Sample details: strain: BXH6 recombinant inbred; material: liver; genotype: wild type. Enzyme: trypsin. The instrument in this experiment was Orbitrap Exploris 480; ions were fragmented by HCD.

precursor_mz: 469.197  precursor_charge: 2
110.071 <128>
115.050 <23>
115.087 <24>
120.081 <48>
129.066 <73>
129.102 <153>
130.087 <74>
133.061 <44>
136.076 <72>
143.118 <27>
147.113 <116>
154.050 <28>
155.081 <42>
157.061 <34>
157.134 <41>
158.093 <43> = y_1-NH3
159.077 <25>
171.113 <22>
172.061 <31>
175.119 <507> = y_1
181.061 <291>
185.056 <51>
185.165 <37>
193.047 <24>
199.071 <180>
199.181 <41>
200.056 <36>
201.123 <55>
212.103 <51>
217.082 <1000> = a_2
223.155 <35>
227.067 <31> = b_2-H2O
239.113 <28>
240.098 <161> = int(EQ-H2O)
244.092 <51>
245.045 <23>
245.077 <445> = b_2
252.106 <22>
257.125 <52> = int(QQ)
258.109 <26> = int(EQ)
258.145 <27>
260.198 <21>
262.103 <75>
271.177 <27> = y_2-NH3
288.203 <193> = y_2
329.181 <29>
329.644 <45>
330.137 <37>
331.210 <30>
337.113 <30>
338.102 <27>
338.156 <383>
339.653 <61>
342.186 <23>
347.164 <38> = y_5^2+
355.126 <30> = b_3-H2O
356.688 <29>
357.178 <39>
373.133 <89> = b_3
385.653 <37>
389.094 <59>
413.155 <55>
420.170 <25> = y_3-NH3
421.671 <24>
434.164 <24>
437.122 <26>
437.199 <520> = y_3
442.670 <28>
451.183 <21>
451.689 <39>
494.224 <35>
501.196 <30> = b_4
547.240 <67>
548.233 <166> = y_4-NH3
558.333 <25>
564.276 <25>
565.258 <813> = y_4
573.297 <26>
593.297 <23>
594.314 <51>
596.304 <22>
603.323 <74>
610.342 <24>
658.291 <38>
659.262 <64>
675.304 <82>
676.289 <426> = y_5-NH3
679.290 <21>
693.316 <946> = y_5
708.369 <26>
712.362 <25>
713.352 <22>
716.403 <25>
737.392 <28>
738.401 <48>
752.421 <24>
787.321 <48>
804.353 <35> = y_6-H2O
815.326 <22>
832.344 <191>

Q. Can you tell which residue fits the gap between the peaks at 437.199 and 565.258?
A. The difference is 128.059, which corresponds to glutamine (Q), residue mass 128.059.

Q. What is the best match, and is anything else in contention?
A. DEQQC[Methylthio]LR
Confidence in the match: confident
Runners-up: nothing close

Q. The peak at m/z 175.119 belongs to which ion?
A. The peak at m/z 175.119 is assigned to y_1, which represents the last residue (R), charge 1+.

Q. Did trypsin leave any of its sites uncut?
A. The peptide contains none.

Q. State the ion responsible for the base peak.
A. m/z 217.082 is labelled a_2, which refers to the first 2 residues (DE), charge 1+, minus CO.